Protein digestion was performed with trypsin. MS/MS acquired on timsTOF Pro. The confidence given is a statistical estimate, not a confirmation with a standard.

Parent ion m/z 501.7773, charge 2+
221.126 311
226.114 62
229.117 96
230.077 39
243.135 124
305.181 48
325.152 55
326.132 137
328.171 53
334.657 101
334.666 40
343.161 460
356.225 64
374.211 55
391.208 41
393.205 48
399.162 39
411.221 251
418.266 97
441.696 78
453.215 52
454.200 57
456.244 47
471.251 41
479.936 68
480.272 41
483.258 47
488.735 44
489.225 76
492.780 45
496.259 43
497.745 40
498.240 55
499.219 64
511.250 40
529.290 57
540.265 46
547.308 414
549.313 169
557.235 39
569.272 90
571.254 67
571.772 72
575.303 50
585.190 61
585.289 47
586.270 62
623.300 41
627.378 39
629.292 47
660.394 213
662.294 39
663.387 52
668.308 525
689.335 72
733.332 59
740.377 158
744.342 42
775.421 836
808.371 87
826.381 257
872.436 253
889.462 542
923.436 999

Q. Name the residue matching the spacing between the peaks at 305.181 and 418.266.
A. Subtraction gives 113.085, which matches the residue mass of leucine or isoleucine (L/I) (113.084).

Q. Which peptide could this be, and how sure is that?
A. {"LNDIEITGK": "99%"}

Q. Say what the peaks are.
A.
- 305.181: y3 +TGK
- 418.266: y4 +I
- 547.308: y5 +E
- 660.394: y6 +I
- 775.421: y7 +D
- 889.462: y8 +N
- 343.161: b3 +LND
- 456.244: b4 +I
- 585.289: b5 +E
- 529.290: y5-H2O
- 872.436: y8-NH3
- 325.152: b3-H2O
- 326.132: b3-NH3
Probably mixed in: YVTFAPSAPGHDSR/3 at m/z 502.24, with y5 571.254, y6 668.308, y8 826.381, y9 923.436